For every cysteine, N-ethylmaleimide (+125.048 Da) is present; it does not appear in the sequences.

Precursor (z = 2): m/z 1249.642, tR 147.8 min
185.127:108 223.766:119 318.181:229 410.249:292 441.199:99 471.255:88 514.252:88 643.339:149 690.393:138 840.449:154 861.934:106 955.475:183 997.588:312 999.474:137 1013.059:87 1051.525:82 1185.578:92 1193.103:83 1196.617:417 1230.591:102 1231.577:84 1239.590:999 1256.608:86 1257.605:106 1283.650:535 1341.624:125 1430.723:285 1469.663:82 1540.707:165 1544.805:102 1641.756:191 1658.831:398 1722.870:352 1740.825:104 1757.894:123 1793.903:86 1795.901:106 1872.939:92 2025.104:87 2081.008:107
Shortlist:
  IPSTLDNVDLFSPDLEVATSAQR(+10.01) 90%
Elemental formula: C102[13C]6H174N24[15N]4O39 | Backbone bonds with an ion: 10 of 22
Marked peaks: y12 1283.650; y11 1196.617; y15 1658.831; y13 1430.723; b9 955.475; b8 840.449; y6 643.339; y16 1757.894; y1 185.127; y4 471.255; PSTLD internal 514.252; y22^2+ 1193.103; b10-NH3 1051.525

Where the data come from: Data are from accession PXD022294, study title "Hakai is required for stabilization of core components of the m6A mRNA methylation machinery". Sample from Drosophila melanogaster. Sample details: strain: S2R+; material: cells; silac mix: Hakai knockdown (heavy) vs lacZ control knockdown (light), forward. The protease used was trypsin. Fragmentation by HCD; spectra measured on Q Exactive Plus.